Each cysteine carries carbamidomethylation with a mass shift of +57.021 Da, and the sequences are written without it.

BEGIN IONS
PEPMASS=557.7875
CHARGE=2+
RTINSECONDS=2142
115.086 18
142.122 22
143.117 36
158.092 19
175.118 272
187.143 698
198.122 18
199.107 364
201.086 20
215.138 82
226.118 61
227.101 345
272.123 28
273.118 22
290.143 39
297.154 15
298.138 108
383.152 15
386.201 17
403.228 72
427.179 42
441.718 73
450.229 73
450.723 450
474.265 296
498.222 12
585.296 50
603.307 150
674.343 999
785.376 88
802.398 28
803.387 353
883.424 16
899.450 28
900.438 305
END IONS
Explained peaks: 175.118 y1 +R, 290.143 y2 +D, 403.228 y3 +L, 474.265 y4 +A, 603.307 y5 +E, 674.343 y6 +A, 803.387 y7 +Q[Deamidated], 900.438 y8 +P, 450.723 y8++, 215.138 b2 +TL, 158.092 y1-NH3, 273.118 y2-NH3, 386.201 y3-NH3, 585.296 y5-H2O, 785.376 y7-H2O, 441.718 y8-H2O++, 187.143 a2, 199.107 internal PQ[Deamidated]-CO, 201.086 internal Q[Deamidated]A, 227.101 internal PQ[Deamidated], 272.123 internal AEA, 298.138 internal PQ[Deamidated]A, 427.179 internal PQ[Deamidated]AE
What it could be: {"TLPQ[Deamidated]AEALDR": "firm"}
Formula: C47H79N13O18; Theoretical neutral mass: 1113.5666 Da; Share of listed intensity explained: 93%; Taxon: Homo sapiens; Residues whose order the peaks leave open: T1-L2

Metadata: The sample comes from Homo sapiens. The proteins underwent trypsin digestion. Ion dissociation was performed by HCD.